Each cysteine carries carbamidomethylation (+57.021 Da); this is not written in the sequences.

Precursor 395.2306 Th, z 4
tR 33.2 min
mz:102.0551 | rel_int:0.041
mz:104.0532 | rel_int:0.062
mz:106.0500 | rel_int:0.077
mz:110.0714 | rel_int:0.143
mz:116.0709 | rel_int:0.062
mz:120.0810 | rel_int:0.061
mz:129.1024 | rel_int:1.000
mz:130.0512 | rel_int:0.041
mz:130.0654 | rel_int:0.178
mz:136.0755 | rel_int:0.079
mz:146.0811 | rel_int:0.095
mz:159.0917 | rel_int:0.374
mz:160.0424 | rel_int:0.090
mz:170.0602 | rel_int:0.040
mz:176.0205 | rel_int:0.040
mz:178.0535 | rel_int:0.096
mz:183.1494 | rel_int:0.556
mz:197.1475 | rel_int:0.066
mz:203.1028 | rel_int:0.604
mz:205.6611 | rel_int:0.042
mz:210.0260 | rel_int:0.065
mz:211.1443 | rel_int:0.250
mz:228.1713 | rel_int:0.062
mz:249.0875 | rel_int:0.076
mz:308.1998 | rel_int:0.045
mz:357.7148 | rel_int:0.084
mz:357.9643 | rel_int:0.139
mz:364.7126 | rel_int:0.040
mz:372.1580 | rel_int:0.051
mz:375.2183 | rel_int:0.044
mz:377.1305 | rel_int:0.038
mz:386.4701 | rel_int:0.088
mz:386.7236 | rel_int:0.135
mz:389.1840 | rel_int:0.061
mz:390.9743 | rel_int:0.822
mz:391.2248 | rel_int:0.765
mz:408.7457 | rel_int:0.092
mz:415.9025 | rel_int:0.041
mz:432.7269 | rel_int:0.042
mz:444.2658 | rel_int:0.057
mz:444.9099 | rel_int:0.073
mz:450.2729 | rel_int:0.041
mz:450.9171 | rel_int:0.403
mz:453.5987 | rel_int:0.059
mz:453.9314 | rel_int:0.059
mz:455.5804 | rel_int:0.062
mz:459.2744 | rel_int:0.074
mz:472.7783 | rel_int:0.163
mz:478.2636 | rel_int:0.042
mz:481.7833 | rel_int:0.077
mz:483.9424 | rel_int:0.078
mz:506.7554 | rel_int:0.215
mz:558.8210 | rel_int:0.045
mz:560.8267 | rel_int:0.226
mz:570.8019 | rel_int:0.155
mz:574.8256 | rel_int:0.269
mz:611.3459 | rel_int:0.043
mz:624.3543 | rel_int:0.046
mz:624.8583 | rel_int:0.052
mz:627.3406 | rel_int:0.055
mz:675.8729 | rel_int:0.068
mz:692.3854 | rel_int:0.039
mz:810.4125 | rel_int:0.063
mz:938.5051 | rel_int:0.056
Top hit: KVPIKMQVKHWPS
Estimated probability: 0.99
Calculated mass: 1576.8912 Da
Error: +1.3 ppm
Protein match: Proline-rich acidic protein 1 (PRAP1, Q96NZ9)
Species: Homo sapiens
Peak annotations:
  106.0500 y1+
  203.1028 y2+
  389.1840 y3+
  506.7554 y8++
  570.8019 y9++
  627.3406 y10++
  675.8729 y11++
  450.9171 y11+++
  483.9424 y12+++
  228.1713 b2+
  459.2744 b11+++
  432.7269 y7-NH3++
  211.1443 b2-NH3+
  308.1998 b3-NH3+
  390.9743 parent-NH3++++
  104.0532 imm(M)
  110.0714 imm(H)
  159.0917 imm(W)
  391.2248 parent-NH3++++ 13C

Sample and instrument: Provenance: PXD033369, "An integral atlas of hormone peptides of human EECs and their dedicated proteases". The sample was obtained from Homo sapiens. Digestion: none; peptides measured without protease treatment. The mass spectrometer used for acquisition was Orbitrap Exploris 480.